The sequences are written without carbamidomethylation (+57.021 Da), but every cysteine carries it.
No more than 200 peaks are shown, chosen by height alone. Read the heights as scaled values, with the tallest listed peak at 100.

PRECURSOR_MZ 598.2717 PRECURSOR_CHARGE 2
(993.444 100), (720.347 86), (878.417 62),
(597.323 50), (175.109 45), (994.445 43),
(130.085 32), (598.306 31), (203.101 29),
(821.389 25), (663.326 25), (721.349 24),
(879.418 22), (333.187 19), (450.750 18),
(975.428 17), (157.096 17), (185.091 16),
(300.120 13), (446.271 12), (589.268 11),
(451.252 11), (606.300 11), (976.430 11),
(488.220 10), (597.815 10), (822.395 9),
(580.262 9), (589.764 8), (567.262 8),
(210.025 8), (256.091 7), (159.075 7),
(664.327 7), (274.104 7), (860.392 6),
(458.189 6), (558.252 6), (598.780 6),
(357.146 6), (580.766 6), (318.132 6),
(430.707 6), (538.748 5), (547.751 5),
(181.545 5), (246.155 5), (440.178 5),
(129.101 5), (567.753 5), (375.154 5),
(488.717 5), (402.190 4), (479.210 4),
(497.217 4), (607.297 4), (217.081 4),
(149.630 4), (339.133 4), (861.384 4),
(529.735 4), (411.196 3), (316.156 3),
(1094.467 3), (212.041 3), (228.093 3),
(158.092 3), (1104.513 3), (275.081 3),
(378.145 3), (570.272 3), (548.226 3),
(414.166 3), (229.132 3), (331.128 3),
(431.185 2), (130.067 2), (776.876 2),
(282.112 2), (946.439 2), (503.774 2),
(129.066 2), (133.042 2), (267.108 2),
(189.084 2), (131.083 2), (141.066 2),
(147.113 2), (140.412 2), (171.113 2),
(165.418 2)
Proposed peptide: TTDGTGGCISAR (secure)
Mods: only the fixed ones
Chemical formula: C45H78N16O20S
Bond coverage: 10 of 11
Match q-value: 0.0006
Observed mass: 1194.529 Da
Specificity: one end was not made by the enzyme
Fragment annotation: 133.04: imm. C(cam) | 141.07: int(GT-H2O) | 158.09: y1-NH3 | 159.08: int(GT) | 175.11: a2 | 185.09: b2-H2O | 203.10: b2 | 217.08: int(TD) | 229.13: y2-NH3 | 246.16: y2 | 256.09: int(TDG-H2O) | 274.10: int(TDG) | 275.08: int(GGC) | 300.12: b3-H2O | 316.16: y3-NH3 | 318.13: b3 | 333.19: y3 | 357.15: b4-H2O | 375.15: b4 | 402.19: y8-H2O++ | 411.20: y8++ | 430.71: y9-H2O++ | 446.27: y4 | 458.19: b5-H2O | 488.22: y10-H2O++ | 488.72: y10-H2O++ M+1 | 497.22: y10++ | 538.75: y11-H2O++ | 547.75: y11++ | 589.27: precursor-H2O++ | 606.30: y5 | 663.33: y6 | 664.33: y6 M+1 | 720.35: y7 | 721.35: y7 M+1 | 821.39: y8 | 822.40: y8 M+1 | 860.39: y9-H2O | 861.38: y9-NH3 | 878.42: y9 | 879.42: y9 M+1 | 975.43: y10-H2O | 976.43: y10-H2O M+1 | 993.44: y10 | 994.45: y10 M+1 | 1094.47: y11

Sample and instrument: The sample was obtained from Homo sapiens. The protein sample was treated with trypsin for digestion. MS/MS on Orbitrap Eclipse, fragmentation by HCD.